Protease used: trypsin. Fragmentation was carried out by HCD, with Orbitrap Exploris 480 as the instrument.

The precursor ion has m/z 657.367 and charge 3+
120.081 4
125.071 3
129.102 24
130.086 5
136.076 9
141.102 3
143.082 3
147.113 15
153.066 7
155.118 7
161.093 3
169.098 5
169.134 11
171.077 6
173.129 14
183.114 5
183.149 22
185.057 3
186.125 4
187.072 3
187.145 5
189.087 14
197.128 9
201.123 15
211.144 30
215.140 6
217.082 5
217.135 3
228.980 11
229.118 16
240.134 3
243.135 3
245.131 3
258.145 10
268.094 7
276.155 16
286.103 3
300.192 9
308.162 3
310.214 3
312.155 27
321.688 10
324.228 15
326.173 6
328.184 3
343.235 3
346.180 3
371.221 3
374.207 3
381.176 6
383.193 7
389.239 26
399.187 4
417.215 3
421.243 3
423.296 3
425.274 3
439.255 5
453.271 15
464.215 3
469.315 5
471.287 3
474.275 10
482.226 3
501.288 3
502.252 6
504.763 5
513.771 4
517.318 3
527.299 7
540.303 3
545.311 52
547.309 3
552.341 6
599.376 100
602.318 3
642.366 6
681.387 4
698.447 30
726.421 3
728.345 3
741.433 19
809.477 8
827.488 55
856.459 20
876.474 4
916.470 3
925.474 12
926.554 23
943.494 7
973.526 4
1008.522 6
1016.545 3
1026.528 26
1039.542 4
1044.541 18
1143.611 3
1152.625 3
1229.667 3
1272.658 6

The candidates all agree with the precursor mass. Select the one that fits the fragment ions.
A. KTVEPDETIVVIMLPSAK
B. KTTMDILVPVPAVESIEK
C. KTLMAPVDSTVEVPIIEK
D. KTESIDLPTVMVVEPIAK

C
Per candidate, the matched b and y ions number 1 for A, 3 for B, 21 for C and 1 for D.

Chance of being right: 99%
Interpreted peaks: 129.102 y1-H2O+, 130.086 y1-NH3+, 141.102 internal AP-CO, 147.113 y1+, 161.093 internal ST-CO, 169.098 internal AP, 169.134 internal PV-CO, 171.077 internal ST-H2O, 173.129 internal TV-CO, 183.114 internal TV-H2O, 183.149 internal PI-CO, 187.145 internal TL-CO, 189.087 internal ST, 197.128 internal PV, 201.123 internal TV, 211.144 internal PI, 215.140 internal TL, 217.135 internal LM-CO, 229.118 internal VE, 243.135 internal IE, 245.131 internal LM, 258.145 y2-H2O+, 276.155 y2+, 300.192 y5++, 308.162 internal EVP-H2O, 310.214 internal VPI, 312.155 internal PVD, 321.688 b6++, 324.228 internal PII, 326.173 internal EVP, 343.235 b3+, 346.180 internal TLM, 371.221 b7++, 383.193 internal APVD, 389.239 y3+, 399.187 internal PVDS, 417.215 internal TLMA, 423.296 internal VPII, 439.255 internal EVPI, 453.271 internal PIIE, 474.275 b4+, 513.771 b10-H2O++, 517.318 a5+, 527.299 b5-H2O+, 545.311 b5+, 599.376 y5+, 642.366 b6+, 698.447 y6+, 741.433 b7+, 809.477 y7-H2O+, 827.488 y7+, 856.459 b8+, 925.474 b9-H2O+, 926.554 y8+, 943.494 b9+, 1016.545 a10+, 1026.528 b10-H2O+, 1044.541 b10+, 1143.611 b11+, 1229.667 y11+, 1272.658 b12+